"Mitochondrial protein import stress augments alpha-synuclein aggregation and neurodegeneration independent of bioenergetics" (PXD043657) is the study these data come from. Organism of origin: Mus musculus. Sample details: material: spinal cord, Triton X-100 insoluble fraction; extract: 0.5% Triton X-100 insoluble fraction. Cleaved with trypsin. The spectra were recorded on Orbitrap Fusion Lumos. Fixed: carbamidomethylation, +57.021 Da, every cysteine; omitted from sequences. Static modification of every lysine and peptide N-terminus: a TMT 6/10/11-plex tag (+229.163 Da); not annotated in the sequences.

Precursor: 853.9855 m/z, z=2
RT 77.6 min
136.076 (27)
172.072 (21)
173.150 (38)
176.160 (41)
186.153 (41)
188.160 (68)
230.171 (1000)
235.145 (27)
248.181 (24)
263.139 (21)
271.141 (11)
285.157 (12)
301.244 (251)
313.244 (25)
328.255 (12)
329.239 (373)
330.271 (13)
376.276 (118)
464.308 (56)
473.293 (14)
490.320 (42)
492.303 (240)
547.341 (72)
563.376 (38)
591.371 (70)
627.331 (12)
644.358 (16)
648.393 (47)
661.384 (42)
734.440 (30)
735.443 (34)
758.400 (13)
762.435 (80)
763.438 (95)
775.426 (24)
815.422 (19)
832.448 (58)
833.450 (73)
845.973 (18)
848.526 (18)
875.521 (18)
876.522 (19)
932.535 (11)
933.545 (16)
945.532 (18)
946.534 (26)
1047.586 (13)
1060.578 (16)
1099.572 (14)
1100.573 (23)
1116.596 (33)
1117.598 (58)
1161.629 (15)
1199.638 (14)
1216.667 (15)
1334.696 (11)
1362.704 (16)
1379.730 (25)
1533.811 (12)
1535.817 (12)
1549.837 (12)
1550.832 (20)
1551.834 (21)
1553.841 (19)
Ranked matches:
  VYVGNLGNNGNK, very strong
Molecular formula: C69[13C]8H125N19[15N]2O22; Calculated monoisotopic mass: 1705.9517 Da; Mass error: +2.8 ppm; Share of listed intensity explained: 77%; Protein match: Serine/arginine-rich splicing factor 3 (Srsf3, P84104); Organism: Mus musculus
Labelled peaks: y1 = 376.276, y2 = 490.320, y3 = 547.341, y4 = 661.384, y5 = 775.426, y6 = 832.448, y7 = 945.532, y9 = 1116.596, b1 = 329.239, b2 = 492.303, b3 = 591.371, b4 = 648.393, b5 = 762.435, b6 = 875.521, b7 = 932.535, y2-NH3 = 473.293, y4-NH3 = 644.358, y5-NH3 = 758.400, y6-NH3 = 815.422, y9-NH3 = 1099.572, b10-H2O = 1199.638, a1 = 301.244, a2 = 464.308, a3 = 563.376, a5 = 734.440, internal GN = 172.072, internal YV-CO = 235.145, internal YV = 263.139, internal VGN = 271.141, internal GNL = 285.157, Y immonium = 136.076, intact tag = 230.171, b6 iso1 = 876.522